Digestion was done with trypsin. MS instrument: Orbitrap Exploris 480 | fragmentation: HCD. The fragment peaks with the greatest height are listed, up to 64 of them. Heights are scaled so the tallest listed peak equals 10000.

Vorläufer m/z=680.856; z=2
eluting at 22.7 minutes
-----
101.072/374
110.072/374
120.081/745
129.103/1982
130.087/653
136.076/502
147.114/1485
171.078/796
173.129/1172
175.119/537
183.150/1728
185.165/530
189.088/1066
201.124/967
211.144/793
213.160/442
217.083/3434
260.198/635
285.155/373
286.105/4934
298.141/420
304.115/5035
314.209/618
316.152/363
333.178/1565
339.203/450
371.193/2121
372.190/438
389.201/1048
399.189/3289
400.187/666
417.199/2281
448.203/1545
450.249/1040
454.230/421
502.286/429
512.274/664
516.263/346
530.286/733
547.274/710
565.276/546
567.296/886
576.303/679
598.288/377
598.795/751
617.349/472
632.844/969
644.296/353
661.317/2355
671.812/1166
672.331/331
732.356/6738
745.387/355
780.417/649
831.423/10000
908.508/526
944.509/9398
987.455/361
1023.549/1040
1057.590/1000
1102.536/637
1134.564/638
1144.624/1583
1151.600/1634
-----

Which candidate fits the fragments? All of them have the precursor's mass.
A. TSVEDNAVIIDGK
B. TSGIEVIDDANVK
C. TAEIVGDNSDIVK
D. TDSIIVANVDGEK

Result: D, TDSIIVANVDGEK. Number of matched b and y ions: 4 for A, 3 for B, 2 for C and 14 for D.

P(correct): 0.99
Annotation: [(831.42, "y8"), (944.51, "y9"), (732.36, "y7"), (304.12, "b3"), (286.11, "b3-H2O"), (217.08, "b2"), (399.19, "b4-H2O"), (661.32, "y6"), (417.20, "b4"), (129.10, "y1-H2O"), (1144.62, "y11"), (333.18, "y3"), (448.20, "y4"), (147.11, "y1"), (173.13, "int. SI-CO"), (189.09, "a2"), (389.20, "a4"), (1057.59, "y10"), (201.12, "int. SI"), (530.29, "b5"), (547.27, "y5"), (400.19, "int. ANVD"), (512.27, "b5-H2O"), (130.09, "y1-NH3"), (314.21, "int. SII"), (185.17, "int. IV-CO"), (213.16, "int. IV"), (502.29, "a5"), (285.16, "int. VAN"), (316.15, "y3-NH3"), (644.30, "y6-NH3")]